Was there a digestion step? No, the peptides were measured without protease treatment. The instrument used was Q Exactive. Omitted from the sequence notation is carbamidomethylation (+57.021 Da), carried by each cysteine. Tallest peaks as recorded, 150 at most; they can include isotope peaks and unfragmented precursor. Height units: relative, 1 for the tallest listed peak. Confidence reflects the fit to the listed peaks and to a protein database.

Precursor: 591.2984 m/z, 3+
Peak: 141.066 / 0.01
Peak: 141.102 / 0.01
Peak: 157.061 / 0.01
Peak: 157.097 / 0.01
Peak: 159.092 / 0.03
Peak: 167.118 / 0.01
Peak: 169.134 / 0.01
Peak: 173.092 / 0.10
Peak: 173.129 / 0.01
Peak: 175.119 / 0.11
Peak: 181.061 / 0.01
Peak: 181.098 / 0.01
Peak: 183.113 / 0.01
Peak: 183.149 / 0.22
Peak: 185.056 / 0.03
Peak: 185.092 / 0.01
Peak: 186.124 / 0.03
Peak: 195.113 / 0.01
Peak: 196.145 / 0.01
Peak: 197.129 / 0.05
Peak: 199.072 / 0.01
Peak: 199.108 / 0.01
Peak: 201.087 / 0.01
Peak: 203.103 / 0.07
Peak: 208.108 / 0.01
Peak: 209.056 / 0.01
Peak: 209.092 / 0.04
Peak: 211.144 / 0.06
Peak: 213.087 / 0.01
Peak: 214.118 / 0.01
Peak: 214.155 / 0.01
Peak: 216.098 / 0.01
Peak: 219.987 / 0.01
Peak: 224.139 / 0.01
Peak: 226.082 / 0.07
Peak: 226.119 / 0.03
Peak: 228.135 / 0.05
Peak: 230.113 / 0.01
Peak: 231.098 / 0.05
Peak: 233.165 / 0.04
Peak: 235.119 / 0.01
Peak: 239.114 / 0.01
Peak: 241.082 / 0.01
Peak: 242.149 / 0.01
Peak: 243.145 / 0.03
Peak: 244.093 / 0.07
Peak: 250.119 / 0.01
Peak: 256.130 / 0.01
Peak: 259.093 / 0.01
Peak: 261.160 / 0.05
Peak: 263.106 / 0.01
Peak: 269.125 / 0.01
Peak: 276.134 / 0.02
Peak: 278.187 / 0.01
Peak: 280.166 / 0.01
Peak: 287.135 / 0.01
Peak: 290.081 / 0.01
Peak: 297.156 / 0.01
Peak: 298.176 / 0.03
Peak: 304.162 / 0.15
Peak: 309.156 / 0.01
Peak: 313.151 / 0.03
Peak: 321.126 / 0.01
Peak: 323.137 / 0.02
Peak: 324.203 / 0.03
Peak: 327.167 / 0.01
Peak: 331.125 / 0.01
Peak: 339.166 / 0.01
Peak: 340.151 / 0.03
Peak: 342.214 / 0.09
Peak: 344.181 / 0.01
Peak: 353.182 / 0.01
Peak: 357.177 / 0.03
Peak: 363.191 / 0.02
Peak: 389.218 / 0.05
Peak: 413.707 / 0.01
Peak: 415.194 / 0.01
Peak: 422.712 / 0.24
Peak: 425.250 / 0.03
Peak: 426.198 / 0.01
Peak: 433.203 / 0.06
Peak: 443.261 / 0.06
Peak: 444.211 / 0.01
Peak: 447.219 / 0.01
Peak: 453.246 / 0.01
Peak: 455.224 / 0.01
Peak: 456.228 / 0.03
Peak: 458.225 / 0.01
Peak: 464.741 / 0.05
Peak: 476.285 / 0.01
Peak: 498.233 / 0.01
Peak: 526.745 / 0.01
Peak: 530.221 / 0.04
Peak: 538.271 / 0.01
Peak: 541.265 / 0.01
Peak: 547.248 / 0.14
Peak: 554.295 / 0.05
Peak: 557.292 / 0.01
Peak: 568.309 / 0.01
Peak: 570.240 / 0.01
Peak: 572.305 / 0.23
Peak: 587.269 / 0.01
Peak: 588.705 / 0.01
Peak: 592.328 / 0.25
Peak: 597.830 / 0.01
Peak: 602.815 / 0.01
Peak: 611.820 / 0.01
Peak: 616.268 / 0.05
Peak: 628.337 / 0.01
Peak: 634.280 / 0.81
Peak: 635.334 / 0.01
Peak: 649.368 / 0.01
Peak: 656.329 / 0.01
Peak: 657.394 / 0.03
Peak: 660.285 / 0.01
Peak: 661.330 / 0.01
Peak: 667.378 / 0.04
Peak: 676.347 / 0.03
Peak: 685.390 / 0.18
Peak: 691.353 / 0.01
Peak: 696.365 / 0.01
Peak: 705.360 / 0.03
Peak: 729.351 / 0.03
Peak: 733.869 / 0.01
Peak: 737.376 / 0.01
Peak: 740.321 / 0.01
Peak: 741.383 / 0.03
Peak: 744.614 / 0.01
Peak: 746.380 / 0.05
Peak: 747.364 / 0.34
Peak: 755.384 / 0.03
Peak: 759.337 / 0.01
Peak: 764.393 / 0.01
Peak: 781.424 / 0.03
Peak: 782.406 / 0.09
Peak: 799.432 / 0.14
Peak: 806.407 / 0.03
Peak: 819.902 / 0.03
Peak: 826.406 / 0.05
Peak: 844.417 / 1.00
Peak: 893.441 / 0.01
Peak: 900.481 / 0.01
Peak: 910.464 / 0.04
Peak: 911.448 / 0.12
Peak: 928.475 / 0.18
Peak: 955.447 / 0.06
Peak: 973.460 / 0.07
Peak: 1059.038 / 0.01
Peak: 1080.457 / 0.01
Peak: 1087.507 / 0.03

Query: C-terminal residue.
R = arginine.

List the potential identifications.
KNVTELNEPLSNEER
How sure: 0.99

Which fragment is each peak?
175.119 [y1], 183.149 [internal PL-CO], 186.124 [internal NV-CO], 203.103 [internal TE-CO], 211.144 [internal PL], 213.087 [internal TE-H2O], 214.118 [internal NV], 216.098 [internal NE-CO], 226.082 [internal NE-H2O], 226.119 [b2-NH3], 228.135 [internal LN], 231.098 [internal TE], 241.082 [internal EE-H2O], 243.145 [b2], 244.093 [internal NE], 259.093 [internal EE], 280.166 [internal PLS-H2O], 287.135 [y2-NH3], 298.176 [internal PLS], 304.162 [y2], 324.203 [b3-H2O], 331.125 [internal SNE], 339.166 [internal ELN-H2O], 342.214 [b3], 344.181 [internal TEL], 357.177 [internal ELN], 413.707 [y7-H2O++], 415.194 [y3-H2O], 422.712 [y7++], 425.250 [b4-H2O], 433.203 [y3], 443.261 [b4], 444.211 [internal NVTE], 456.228 [b8-NH3++], 458.225 [internal TELN], 464.741 [b8++], 530.221 [y4-NH3], 541.265 [internal PLSNE], 547.248 [y4], 554.295 [b5-H2O], 572.305 [b5], 616.268 [y5-H2O], 634.280 [y5], 657.394 [a6], 667.378 [b6-H2O], 685.390 [b6], 729.351 [y6-H2O], 747.364 [y6], 781.424 [b7-H2O], 782.406 [b7-NH3], 799.432 [b7], 826.406 [y7-H2O], 844.417 [y7], 900.481 [a8], 910.464 [b8-H2O], 911.448 [b8-NH3], 928.475 [b8], 955.447 [y8-H2O], 973.460 [y8], 1087.507 [y9]

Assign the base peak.
m/z 844.417 is labelled y7, which refers to the last 7 residues (PLSNEER), charge 1+.